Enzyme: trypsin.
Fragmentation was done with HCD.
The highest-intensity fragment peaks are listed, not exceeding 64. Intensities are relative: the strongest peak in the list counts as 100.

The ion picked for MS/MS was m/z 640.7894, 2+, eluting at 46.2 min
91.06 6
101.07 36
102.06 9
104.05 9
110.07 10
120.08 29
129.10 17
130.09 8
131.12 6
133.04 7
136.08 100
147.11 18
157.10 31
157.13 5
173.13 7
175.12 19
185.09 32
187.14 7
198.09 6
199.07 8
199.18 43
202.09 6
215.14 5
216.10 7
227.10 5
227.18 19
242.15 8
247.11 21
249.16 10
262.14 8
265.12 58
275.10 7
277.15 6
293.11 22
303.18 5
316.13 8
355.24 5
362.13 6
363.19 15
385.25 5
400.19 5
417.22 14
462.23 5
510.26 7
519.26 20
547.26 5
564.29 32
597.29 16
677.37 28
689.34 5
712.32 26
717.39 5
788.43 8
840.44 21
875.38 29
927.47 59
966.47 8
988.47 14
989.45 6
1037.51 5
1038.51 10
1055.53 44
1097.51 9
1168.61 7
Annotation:
ion	m/z
a1	102.06
immonium F	120.08
y1-H2O	129.10
y1-NH3	130.09
immonium Y	136.08
y1	147.11
y2	262.14
a2	265.12
b2-H2O	275.10
b2	293.11
y3	363.19
y4	510.26
y5	597.29
y6	712.32
y7	875.38
First choice: EYLYDSFTDK
Reliability: almost certain
Modified residues: none
Molecular formula: C59H81N11O21
Calculated monoisotopic mass: 1279.5608 Da
Precursor error: +2.7 ppm
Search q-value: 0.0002
Precursor neutral mass: 1279.564 Da
Residues whose order the peaks leave open: E1-Y2
Probable co-eluting peptide: ILQSYLFNQR [z=2] - y1 175.12, b2 227.18, y2 303.18, b3 355.24, y3 417.22, y4 564.29, y5 677.37, y6 840.44, y7 927.47, y8 1055.53, y9 1168.61